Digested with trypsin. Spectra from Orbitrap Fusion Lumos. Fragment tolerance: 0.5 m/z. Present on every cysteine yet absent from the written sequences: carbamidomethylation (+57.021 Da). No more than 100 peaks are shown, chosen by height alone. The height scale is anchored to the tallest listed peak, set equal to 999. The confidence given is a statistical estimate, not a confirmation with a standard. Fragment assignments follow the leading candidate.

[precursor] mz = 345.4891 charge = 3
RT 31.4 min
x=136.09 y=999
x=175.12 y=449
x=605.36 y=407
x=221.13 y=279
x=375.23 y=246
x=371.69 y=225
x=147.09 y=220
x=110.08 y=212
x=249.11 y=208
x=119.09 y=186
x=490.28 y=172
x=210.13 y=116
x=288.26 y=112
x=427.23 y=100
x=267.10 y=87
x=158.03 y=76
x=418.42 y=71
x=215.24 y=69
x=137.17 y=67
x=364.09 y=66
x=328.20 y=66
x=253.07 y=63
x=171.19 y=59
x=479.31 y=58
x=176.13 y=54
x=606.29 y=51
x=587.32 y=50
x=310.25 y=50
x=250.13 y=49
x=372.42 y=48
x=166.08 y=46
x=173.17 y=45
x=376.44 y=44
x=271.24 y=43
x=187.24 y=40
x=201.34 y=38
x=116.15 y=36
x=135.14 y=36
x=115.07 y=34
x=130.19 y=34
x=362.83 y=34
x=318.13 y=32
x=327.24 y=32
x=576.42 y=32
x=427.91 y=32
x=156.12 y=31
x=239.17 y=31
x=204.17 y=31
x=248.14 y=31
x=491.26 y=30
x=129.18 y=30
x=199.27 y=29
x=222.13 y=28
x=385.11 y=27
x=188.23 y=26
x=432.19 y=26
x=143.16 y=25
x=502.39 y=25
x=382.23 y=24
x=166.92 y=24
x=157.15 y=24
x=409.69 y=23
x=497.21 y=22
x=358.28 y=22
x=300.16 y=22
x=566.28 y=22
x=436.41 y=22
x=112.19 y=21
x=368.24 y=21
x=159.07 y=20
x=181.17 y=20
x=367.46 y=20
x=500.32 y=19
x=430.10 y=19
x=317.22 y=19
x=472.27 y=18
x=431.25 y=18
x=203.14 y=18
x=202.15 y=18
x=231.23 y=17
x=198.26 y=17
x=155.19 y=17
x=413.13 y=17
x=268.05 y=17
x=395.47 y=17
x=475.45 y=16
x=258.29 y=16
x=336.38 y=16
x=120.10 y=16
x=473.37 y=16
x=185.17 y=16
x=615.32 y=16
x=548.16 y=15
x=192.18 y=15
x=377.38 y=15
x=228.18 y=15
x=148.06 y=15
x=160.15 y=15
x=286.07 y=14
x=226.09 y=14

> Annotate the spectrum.
y1 +R at 175.12; y2 +I at 288.26; y3 +S at 375.23; y4 +D at 490.28; y5 +D at 605.36; y6++ +H at 371.69; b2++ +YE at 147.09; y7-H2O++ at 427.23; immonium H at 110.08; immonium Y at 136.09; y4 isotope at 491.26; y5 isotope at 606.29

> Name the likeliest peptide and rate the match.
1. YEHDDSIR (firm, 99%)

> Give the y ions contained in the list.
y1, y2, y3, y4, y5 and y6.

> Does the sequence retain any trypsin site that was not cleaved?
Zero missed sites.

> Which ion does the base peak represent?
You are looking at immonium Y at m/z 136.09, which corresponds to the immonium ion of tyrosine.